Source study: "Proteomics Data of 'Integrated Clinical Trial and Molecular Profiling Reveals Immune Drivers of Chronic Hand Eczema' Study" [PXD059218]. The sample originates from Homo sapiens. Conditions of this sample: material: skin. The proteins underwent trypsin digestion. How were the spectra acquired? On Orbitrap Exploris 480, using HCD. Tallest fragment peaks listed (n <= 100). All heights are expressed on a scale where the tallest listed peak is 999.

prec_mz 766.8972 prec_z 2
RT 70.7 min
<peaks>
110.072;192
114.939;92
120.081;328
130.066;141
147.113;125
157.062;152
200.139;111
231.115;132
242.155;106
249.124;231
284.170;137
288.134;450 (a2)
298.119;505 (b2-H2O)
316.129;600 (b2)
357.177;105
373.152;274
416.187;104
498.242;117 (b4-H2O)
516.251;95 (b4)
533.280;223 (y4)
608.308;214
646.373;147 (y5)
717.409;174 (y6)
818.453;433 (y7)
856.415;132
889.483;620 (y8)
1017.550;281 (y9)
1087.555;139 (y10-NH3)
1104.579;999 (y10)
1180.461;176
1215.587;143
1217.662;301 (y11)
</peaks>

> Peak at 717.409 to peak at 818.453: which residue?
They sit 101.044 apart, and that matches threonine (T) (residue mass 101.048).

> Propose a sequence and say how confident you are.
EWISQATAIWTAR 0.99

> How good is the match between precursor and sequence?
By calculation the m/z is 766.8964, which means an error of +1.0 ppm.